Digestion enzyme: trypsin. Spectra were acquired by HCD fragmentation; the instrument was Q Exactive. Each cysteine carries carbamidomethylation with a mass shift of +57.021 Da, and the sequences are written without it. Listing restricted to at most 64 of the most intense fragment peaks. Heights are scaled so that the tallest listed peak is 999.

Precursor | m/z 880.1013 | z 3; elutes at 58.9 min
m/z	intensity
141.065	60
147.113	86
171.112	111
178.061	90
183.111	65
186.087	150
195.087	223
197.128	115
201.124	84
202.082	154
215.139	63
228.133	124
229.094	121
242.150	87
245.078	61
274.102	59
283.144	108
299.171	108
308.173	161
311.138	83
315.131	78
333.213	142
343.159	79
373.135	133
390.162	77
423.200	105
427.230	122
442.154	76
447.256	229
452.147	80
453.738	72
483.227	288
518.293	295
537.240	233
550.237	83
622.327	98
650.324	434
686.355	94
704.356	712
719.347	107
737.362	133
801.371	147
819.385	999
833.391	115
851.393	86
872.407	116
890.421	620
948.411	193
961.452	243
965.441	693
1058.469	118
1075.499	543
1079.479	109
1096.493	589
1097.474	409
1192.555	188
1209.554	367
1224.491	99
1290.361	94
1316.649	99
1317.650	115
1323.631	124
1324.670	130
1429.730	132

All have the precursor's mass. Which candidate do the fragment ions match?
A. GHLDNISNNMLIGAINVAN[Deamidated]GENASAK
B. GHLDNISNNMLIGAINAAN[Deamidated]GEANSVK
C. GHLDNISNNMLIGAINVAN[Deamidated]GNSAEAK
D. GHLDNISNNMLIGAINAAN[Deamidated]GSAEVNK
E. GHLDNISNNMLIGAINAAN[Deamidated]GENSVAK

Candidate B: GHLDNISNNMLIGAINAAN[Deamidated]GEANSVK.

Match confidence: near certain
Identified fragments: y8 = 819.39, y7 = 704.36, b9 = 965.44, y9 = 890.42, b10 = 1096.49, y11 = 1075.50, b6 = 650.32, b11 = 1209.55, y5 = 518.29, b9²⁺ = 483.23, y10 = 961.45, b5 = 537.24, y4 = 447.26, b2 = 195.09, b9-NH3 = 948.41, b11-NH3 = 1192.56, b3 = 308.17, internal SN = 202.08, internal NA = 186.09, y8-H2O = 801.37, y3 = 333.21, b7 = 737.36, internal AN[Deamidated]GE = 373.14, y15 = 1429.73, internal NI = 228.13, internal NN = 229.09, y11-NH3 = 1058.47, y9-H2O = 872.41, y14 13C = 1317.65, b8-H2O = 833.39, internal IG = 171.11, internal AIN = 299.17, b7-H2O = 719.35, b4 = 423.20, y14 = 1316.65, a6 = 622.33, y7-H2O = 686.36, internal IGA = 242.15, y1 = 147.11, b8 = 851.39, internal IS = 201.12, internal LDN = 343.16, internal EAN = 315.13, internal IS-H2O = 183.11